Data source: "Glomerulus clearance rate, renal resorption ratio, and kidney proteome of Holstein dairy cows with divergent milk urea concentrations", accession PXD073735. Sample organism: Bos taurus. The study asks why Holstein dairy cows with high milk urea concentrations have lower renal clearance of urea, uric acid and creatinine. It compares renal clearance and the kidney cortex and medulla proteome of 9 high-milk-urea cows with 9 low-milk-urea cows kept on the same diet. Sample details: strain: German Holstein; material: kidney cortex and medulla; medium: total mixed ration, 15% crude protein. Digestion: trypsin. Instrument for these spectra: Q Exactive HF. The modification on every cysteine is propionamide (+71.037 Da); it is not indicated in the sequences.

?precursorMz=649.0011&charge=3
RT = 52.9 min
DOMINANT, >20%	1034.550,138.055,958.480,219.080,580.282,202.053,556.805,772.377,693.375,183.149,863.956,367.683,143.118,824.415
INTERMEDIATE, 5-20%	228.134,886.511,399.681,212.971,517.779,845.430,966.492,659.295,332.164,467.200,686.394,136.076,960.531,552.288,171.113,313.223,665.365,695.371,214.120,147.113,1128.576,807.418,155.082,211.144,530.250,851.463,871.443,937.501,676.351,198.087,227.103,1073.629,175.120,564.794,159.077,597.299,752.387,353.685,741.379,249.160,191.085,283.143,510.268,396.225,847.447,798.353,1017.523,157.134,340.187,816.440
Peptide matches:
1) AM[Oxidation]LSNQHIPLESSNLFK, probability 99%
Modified residues: oxidation on M2 | Error: +2.0 ppm | Bonds covered: 8 of 16
Marked peaks:
m/z 1034.550: y9
m/z 219.080: b2
m/z 863.956: y15^2
m/z 824.415: y7
m/z 399.681: b7^2
m/z 517.779: y9^2
m/z 332.164: b3
m/z 467.200: int(SNQH)
m/z 552.288: b10-H2O^2
m/z 695.371: y6
m/z 147.113: y1
m/z 807.418: y14^2
m/z 155.082: b2-CH4SO
m/z 937.501: y8
m/z 597.299: b6-CH4SO
m/z 191.085: a2
m/z 847.447: b8-CH4SO
m/z 798.353: b7
m/z 1017.523: y9-NH3
m/z 340.187: int(PLE)